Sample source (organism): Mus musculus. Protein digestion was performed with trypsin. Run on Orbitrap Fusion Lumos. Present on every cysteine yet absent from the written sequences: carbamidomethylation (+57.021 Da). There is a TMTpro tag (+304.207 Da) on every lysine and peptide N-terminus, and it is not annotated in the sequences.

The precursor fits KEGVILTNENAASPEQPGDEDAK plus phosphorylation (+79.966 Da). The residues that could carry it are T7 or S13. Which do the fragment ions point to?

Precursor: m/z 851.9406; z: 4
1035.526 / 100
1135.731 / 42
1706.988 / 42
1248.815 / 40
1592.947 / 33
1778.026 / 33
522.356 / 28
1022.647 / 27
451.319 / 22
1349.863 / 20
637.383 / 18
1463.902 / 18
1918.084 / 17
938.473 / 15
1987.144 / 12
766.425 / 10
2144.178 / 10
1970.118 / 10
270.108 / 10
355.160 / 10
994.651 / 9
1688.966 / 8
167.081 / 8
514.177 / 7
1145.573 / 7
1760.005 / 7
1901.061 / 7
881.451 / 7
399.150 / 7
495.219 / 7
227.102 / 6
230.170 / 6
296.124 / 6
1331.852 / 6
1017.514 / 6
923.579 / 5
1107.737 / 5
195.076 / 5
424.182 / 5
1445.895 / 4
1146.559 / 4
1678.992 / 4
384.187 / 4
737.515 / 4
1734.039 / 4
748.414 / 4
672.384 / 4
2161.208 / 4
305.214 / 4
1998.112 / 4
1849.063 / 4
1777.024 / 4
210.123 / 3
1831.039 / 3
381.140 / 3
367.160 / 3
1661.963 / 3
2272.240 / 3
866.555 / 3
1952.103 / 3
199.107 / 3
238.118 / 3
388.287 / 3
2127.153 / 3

S13 fits b9 at 1592.947, b10 at 1706.988 and b11 at 1778.026; the alternative, T7, fails to. The position is S13, as in KEGVILTNENAAS[+79.9663]PEQPGDEDAK.

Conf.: 0.99
Fragment matches: 199.107 [int PE-CO]; 227.102 [int PE]; 270.108 [int PGD]; 305.214 [whole tag]; 355.160 [int PEQ]; 399.150 [int PGDE]; 451.319 [y1]; 514.177 [int PGDED]; 522.356 [y2]; 637.383 [y3]; 737.515 [b1]; 748.414 [y4-H2O]; 766.425 [y4]; 866.555 [b2]; 881.451 [y5]; 923.579 [b3]; 938.473 [y6]; 994.651 [a4]; 1017.514 [y7-H2O]; 1022.647 [b4]; 1035.526 [y7]; 1107.737 [a5]; 1135.731 [b5]; 1145.573 [y8-H2O]; 1146.559 [y8-NH3]; 1248.815 [b6]; 1331.852 [b7-H2O]; 1349.863 [b7]; 1445.895 [b8-H2O]; 1463.902 [b8]; 1592.947 [b9]; 1678.992 [a10]; 1688.966 [b10-H2O]; 1706.988 [b10]; 1760.005 [b11-H2O]; 1778.026 [b11]; 1831.039 [b12-H2O]; 1849.063 [b12]; 1918.084 [b13-H3PO4]; 2144.178 [b15-H3PO4]; 2272.240 [b16-H3PO4]